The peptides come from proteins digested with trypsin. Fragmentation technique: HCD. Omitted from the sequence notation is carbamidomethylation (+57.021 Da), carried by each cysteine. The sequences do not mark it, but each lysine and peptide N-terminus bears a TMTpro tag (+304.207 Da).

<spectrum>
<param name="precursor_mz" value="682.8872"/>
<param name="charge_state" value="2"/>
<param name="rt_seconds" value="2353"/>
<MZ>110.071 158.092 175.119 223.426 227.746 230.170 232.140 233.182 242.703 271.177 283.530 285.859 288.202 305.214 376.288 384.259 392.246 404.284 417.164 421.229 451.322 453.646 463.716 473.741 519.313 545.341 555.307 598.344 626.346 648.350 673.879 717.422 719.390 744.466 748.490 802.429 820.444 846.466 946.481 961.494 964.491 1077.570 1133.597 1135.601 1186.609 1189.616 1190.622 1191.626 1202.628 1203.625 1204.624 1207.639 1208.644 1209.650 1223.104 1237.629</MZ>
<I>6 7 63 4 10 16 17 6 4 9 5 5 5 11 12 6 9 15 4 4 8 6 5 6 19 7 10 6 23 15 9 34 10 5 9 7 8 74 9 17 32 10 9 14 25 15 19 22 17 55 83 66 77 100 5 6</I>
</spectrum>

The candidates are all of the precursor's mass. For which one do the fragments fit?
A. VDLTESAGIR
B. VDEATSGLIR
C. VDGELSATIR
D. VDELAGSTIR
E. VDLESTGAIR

(B)
Compare the matched b and y ions: 7 for A, 13 for B, 7 for C, 9 for D and 7 for E.

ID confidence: 99%
Annotated peaks: 158.092 y1-NH3+ | 175.119 y1+ | 271.177 y2-NH3+ | 288.202 y2+ | 305.214 tag ion | 376.288 a1+ | 384.259 y3-NH3+ | 404.284 b1+ | 417.164 internal DEAT | 519.313 b2+ | 545.341 y5+ | 648.350 b3+ | 673.879 precursor-H2O++ | 717.422 y7+ | 719.390 b4+ | 802.429 b5-H2O+ | 820.444 b5+ | 846.466 y8+ | 946.481 b7-H2O+ | 961.494 y9+ | 964.491 b7+ | 1077.570 b8+